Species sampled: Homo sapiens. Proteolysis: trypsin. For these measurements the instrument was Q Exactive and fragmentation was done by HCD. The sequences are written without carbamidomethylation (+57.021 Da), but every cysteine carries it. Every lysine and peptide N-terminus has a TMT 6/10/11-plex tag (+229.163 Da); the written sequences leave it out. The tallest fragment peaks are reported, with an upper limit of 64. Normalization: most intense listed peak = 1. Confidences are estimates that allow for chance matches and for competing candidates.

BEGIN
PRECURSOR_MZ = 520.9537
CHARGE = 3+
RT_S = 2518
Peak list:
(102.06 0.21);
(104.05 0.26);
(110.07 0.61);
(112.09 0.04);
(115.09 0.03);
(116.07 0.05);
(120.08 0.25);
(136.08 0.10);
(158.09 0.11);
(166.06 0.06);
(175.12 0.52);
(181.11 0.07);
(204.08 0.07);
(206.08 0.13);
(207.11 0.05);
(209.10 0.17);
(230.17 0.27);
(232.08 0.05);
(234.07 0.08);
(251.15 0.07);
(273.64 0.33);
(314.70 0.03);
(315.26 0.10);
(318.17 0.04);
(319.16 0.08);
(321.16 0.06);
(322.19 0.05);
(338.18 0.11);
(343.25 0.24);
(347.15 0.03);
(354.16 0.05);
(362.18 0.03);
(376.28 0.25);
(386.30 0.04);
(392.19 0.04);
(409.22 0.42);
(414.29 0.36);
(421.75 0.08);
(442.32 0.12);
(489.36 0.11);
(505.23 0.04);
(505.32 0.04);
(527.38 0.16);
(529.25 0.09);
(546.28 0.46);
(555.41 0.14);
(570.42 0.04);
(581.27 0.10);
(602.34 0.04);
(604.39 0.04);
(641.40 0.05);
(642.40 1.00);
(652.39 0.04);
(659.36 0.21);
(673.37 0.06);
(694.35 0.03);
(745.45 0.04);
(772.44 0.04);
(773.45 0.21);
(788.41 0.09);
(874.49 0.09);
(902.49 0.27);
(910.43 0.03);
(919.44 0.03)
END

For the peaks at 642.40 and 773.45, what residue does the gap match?
A residue mass of 131.04, that of methionine (M), matches the observed gap of 131.05.

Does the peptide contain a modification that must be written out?
The answer is no.

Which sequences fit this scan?
LALDMEIHAYR
Confidence: very strong
Other candidates: none close

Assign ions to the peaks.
[(642.40, "b4"), (110.07, "imm. H"), (175.12, "y1"), (546.28, "y4"), (409.22, "y3"), (414.29, "b2"), (273.64, "y4^2+"), (230.17, "whole tag"), (902.49, "b6"), (104.05, "imm. M"), (343.25, "b1"), (773.45, "b5"), (102.06, "imm. E"), (659.36, "y5"), (209.10, "internal HA"), (527.38, "b3"), (158.09, "y1-17"), (338.18, "y2"), (136.08, "imm. Y"), (315.26, "a1"), (788.41, "y6"), (874.49, "a6"), (529.25, "y4-17"), (251.15, "internal IH"), (181.11, "internal HA-28"), (321.16, "y2-17"), (322.19, "internal IHA"), (112.09, "imm. R-17"), (745.45, "a5"), (392.19, "y3-17"), (386.30, "a2"), (919.44, "y7")]

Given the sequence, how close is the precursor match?
Error in ppm: +3.8 (calculated m/z 520.9517).

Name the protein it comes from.
Prelamin-A/C (LMNA, P02545), residues 367 to 377.